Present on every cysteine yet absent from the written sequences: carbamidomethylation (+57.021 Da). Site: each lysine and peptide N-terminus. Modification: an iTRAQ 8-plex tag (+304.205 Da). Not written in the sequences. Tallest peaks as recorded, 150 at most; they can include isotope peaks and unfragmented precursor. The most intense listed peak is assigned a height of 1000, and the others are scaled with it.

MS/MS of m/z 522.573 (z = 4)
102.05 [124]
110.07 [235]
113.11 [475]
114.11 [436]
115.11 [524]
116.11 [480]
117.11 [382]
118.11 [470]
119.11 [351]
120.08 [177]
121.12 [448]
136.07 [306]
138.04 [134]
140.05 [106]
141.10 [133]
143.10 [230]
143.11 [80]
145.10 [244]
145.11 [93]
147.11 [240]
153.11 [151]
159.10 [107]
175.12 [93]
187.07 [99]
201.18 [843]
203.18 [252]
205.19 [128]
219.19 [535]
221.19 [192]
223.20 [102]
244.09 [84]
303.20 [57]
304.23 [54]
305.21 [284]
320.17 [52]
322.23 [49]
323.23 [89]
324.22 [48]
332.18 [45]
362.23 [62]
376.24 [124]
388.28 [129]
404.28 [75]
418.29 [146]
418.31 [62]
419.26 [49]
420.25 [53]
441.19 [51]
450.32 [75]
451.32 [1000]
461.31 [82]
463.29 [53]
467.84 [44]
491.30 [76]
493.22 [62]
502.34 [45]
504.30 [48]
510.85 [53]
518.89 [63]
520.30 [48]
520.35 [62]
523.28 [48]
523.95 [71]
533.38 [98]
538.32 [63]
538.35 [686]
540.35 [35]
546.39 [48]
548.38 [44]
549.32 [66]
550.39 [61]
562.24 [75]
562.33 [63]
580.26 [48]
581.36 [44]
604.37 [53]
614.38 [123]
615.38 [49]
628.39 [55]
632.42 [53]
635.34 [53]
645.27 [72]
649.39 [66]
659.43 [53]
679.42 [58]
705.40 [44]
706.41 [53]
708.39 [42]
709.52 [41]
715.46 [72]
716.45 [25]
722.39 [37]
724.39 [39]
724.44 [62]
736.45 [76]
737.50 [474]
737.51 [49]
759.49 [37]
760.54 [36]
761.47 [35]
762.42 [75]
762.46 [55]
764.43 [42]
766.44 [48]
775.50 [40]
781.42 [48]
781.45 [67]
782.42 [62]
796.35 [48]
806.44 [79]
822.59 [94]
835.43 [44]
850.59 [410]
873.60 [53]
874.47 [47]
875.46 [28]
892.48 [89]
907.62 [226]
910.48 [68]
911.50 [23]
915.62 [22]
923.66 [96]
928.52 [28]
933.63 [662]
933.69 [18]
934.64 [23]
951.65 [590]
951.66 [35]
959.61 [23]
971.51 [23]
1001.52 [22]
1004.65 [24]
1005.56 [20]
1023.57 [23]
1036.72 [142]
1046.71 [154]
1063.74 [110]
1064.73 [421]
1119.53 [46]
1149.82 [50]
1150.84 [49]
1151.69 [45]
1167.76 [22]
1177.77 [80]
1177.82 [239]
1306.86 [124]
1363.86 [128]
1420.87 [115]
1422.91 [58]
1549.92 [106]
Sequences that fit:
1) KLTILEGGESK - 0.50
2) KITILEGGESK - 0.50
Neutral mass: 2086.263 Da
Ions assigned (top candidate): 451.32 (y1); 538.35 (y2); 933.63 (b3-H2O); 951.65 (b3); 115.11 (tag reporter); 116.11 (tag reporter); 113.11 (tag reporter); 118.11 (tag reporter); 121.12 (tag reporter); 114.11 (tag reporter); 1064.73 (b4); 850.59 (b2); 117.11 (tag reporter); 119.11 (tag reporter); 1177.82 (b5); 1046.71 (b4-H2O); 1363.86 (b7); 102.05 (imm E); 1306.86 (b6); 1549.92 (b9); 923.66 (a3); 822.59 (a2); 892.48 (y6-H2O); 244.09 (int. EGG); 910.48 (y6); 781.45 (y5); 649.39 (y3-H2O); 520.35 (y2-H2O); 706.41 (y4-H2O); 1149.82 (a5); 737.51 (b1); 709.52 (a1); 1023.57 (y7); 1005.56 (y7-H2O)

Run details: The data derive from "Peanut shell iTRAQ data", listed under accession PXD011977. Biological source: Arachis hypogaea. The sample: run type: fraction series; material: shell; extract: high-pH reversed-phase peptide fraction; itraq channels: mixed treatment conditions. Proteins were subjected to digestion with trypsin. The measurements were made on TripleTOF 5600.